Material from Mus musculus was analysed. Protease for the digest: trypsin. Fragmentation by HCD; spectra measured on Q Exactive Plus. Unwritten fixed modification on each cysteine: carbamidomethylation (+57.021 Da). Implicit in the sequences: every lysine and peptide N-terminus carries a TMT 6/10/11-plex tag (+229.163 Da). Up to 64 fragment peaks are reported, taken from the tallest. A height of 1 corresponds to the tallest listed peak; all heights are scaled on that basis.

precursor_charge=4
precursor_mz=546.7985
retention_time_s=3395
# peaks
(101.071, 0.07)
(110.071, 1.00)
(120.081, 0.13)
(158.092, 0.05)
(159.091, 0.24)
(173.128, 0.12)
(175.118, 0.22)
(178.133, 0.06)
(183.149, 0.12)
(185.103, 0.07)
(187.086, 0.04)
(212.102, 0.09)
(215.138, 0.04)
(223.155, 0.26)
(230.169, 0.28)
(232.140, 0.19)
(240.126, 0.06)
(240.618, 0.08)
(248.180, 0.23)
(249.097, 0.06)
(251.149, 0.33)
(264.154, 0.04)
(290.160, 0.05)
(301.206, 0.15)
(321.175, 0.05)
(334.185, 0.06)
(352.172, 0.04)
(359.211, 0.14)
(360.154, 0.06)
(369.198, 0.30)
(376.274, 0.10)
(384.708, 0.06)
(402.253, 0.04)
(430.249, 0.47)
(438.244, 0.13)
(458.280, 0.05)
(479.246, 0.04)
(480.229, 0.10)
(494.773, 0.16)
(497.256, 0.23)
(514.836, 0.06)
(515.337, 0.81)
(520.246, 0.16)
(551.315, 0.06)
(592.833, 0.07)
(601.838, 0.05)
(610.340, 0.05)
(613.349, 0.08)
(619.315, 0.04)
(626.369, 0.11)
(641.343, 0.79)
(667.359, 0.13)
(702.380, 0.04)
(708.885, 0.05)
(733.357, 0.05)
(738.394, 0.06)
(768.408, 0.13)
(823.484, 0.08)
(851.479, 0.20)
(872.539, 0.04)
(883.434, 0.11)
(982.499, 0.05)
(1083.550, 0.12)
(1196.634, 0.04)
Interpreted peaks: 101.071 Q immonium; 110.071 H immonium; 158.092 y1-NH3; 175.118 y1; 185.103 y3^2; 212.102 int PN; 215.138 int LT; 223.155 int IH-CO; 230.169 tag ion; 232.140 y2; 240.618 y4-NH3^2; 251.149 int IH; 334.185 y6^2; 352.172 y3-NH3; 359.211 b1; 369.198 y3; 384.708 y7^2; 402.253 a2; 430.249 b2; 479.246 y4-H2O; 480.229 y4-NH3; 494.773 b7^2; 497.256 y4; 551.315 b8^2; 592.833 b9-H2O^2; 601.838 b9^2; 610.340 y5; 613.349 a4; 641.343 b4; 667.359 y6; 708.885 b11^2; 738.394 b5; 768.408 y7; 823.484 a6; 851.479 b6; 883.434 y8; 982.499 y9; 1083.550 y10; 1196.634 y11
Peptide call: EAPNPIHLTVDTGLQHGR (prob. 99%)
Modified residues: only the fixed ones
Formula: C92[13C]4H155N28[15N]O29
Calculated mass: 2183.1650 Da
Share of listed intensity explained: 68%
Bond coverage: 16 of 17
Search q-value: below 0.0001
Observed mass: 2183.165 Da
Residues whose order the peaks leave open: P3-N4